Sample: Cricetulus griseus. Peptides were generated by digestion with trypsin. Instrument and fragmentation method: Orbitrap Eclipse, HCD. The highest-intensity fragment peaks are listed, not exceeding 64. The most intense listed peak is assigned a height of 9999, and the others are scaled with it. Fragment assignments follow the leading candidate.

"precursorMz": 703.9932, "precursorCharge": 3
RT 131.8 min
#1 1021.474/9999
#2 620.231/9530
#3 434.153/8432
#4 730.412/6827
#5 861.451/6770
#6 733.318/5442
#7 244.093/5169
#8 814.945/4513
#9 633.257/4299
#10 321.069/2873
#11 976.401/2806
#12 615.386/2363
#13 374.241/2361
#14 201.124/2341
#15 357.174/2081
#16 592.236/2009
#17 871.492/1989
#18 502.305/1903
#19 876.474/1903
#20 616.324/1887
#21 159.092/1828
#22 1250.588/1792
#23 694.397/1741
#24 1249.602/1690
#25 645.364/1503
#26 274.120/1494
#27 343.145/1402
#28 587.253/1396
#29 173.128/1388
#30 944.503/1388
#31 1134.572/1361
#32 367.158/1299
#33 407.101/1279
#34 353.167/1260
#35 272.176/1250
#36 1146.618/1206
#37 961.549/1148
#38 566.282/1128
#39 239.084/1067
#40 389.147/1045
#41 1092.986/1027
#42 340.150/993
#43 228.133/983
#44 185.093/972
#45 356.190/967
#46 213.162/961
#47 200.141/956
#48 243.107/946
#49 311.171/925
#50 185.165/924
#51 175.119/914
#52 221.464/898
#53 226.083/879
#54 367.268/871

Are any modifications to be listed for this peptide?
Yes, the peptide carries carbamidomethylation on C1, carbamidomethylation on C2 and carbamidomethylation on C9.

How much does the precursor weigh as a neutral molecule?
Subtract 1.00728 from the m/z and multiply the result by 3: 2108.958 Da.

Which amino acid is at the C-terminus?
Lysine (K).

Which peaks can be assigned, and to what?
374.241 y3
502.305 y4
615.386 y5
730.412 y6
861.451 y7
1021.474 y8
1134.572 y9
1249.602 y10
321.069 b2
434.153 b3
620.231 b4
733.318 b5
976.401 b7
592.236 a4
200.141 int(NL-CO)
228.133 int(NL)
243.107 int(QN)
244.093 int(QD)
389.147 int(DLC(+57.02))
159.092 W immonium

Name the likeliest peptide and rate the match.
C(+57.02)C(+57.02)LWIQDLC(+57.02)MDLQNLK [0.90]

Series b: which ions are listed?
b2, b3, b4, b5 and b7.

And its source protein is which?
Adenylosuccinate lyase (ADSL, D0UZH8), residues 172 to 187 (other genes whose proteins hold it: 4).

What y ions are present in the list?
y3, y4, y5, y6, y7, y8, y9 and y10.

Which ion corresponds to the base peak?
Peak m/z 1021.474 -> y8: the last 8 residues (CMDLQNLK), charge 1+.